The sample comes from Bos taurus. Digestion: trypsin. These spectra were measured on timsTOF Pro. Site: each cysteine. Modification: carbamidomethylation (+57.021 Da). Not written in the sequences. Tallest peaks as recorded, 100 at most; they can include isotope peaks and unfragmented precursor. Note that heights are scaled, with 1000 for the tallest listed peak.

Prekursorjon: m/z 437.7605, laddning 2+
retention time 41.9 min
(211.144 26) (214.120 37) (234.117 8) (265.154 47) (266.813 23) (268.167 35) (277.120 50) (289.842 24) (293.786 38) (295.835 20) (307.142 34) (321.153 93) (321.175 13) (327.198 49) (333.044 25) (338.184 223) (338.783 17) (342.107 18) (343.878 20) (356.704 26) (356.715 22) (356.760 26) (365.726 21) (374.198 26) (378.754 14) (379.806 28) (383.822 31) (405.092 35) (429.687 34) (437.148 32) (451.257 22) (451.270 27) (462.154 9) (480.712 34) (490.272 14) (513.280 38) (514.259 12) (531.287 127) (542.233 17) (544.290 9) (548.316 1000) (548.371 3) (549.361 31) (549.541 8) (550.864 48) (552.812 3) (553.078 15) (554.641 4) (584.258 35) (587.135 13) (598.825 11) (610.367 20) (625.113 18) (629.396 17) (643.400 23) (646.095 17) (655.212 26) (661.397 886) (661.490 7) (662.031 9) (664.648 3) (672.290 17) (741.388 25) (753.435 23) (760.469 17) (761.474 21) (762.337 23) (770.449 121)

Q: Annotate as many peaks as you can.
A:
  211.14 internal LP
  214.12 b2
  321.15 y2-NH3
  327.20 b3
  338.18 y2
  451.27 y3
  531.29 y4-NH3
  548.32 y4
  661.40 y5
  760.47 y6

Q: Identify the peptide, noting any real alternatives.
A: NVLPLYR 99%

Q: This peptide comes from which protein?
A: Bcl-2-like protein 10 (BCL2L10, E1B9B3), residues 76 to 82 (shared; other genes: 1).

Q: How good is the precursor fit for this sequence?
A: m/z (calc) = 437.7609; error = -0.9 ppm.